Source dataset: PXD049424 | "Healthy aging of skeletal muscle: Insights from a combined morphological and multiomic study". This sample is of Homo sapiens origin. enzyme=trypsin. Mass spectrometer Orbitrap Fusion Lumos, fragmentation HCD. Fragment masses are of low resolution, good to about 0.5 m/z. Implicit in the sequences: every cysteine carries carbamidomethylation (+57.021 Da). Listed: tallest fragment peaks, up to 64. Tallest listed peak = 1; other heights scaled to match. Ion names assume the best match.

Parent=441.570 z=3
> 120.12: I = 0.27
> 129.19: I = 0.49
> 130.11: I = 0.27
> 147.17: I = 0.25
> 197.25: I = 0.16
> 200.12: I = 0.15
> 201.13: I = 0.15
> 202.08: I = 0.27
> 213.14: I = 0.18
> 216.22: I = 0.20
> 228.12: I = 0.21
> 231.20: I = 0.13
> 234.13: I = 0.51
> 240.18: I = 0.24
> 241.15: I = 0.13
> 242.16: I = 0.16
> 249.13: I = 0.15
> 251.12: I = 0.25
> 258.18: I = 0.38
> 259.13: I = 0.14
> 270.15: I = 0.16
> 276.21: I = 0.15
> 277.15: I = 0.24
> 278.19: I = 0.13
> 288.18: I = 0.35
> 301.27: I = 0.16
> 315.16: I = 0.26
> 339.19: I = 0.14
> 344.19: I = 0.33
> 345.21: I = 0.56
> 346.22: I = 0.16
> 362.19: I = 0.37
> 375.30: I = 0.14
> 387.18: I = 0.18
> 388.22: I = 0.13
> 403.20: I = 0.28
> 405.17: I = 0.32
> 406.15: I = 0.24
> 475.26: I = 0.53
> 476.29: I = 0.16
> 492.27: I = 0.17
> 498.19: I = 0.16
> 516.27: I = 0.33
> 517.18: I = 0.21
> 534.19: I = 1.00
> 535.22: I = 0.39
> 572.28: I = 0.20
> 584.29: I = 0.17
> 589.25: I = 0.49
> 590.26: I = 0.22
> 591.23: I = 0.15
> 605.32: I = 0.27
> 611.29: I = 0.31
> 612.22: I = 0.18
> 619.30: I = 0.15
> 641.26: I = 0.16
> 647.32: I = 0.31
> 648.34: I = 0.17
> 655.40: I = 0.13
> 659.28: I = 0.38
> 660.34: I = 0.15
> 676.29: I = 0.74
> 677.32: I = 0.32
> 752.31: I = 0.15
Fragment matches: 120.12: imm. F, 147.17: y1, 234.13: y2, 258.18: b2, 362.19: y3, 387.18: b3-H2O, 405.17: b3, 475.26: y4, 476.29: y4 M+1, 516.27: b4-H2O, 534.19: b4, 535.22: b4 M+1, 589.25: y5 or b10++, 647.32: b5, 648.34: b5 M+1, 676.29: y6, 677.32: y6 M+1
Top candidate: KEFEISNLQSK (0.99)
Intensity explained: 41%
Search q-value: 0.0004
Protein match: Myosin-2 (MYH2, Q9UKX2)
Precursor neutral mass: 1321.688 Da
Residues whose order the peaks leave open: K1-E2, S6-N7